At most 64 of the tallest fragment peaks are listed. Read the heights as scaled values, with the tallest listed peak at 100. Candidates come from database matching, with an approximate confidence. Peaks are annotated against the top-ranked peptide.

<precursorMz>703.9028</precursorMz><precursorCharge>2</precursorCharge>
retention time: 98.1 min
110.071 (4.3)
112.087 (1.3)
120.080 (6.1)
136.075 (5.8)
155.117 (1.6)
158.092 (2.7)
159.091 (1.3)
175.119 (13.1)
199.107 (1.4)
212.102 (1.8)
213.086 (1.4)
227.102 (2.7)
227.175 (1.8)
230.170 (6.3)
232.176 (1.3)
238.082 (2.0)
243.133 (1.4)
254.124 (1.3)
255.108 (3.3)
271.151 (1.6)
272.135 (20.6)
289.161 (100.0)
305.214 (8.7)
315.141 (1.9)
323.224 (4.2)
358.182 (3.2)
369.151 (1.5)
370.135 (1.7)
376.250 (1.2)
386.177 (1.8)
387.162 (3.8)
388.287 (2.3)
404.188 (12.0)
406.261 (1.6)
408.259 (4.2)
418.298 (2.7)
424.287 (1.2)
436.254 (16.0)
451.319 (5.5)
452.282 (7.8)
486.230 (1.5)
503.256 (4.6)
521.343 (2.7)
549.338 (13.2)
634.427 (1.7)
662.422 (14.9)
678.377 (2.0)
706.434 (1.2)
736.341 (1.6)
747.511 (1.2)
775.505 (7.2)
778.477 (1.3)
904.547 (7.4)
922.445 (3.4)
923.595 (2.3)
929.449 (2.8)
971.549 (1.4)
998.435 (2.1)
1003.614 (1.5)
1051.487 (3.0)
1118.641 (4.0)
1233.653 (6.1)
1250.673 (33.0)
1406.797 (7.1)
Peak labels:
- y1 +R, 175.12
- y2 +N, 289.16
- y3 +N[Deamidated], 404.19
- y4 +V, 503.26
- y8, 971.55
- b1 +[TMTpro]-M, 436.25
- b2 +I, 549.34
- b3 +L, 662.42
- b4 +L, 775.51
- b5 +E, 904.55
- b6 +V, 1003.61
- b7 +N[Deamidated], 1118.64
- y1-NH3, 158.09
- y2-H2O, 271.15
- y2-NH3, 272.14
- y3-H2O, 386.18
- y3-NH3, 387.16
- y4-NH3, 486.23
- a1, 408.26
- a2, 521.34
- a3, 634.43
- a4, 747.51
- precursor, 1406.80
- internal IL, 227.18
- internal LE, 243.13
- immonium R-NH3, 112.09
- intact tag, 305.21
What it could be: {"[TMTpro]-MILLEVN[Deamidated]NR": 0.99}
PTMs: a TMTpro tag on the N-terminus and deamidation on N7
Elemental formula: C55[13C]7H108N14[15N]2O18S
Mass error: -0.9 ppm
Backbone bonds with an ion: 8 of 8
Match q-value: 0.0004
From protein: Actin-related protein 2/3 complex subunit 2 (Arpc2, Q9CVB6)
Order not fixed by the main ion series: none

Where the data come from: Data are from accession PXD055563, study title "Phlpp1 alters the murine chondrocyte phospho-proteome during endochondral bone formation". The sample was sourced from Mus musculus. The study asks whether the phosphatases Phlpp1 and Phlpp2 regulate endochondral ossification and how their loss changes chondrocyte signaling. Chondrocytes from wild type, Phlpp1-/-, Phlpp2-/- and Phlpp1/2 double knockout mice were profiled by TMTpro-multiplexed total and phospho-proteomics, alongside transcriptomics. Proteins were subjected to digestion with trypsin. The spectra were recorded on Orbitrap Fusion Lumos.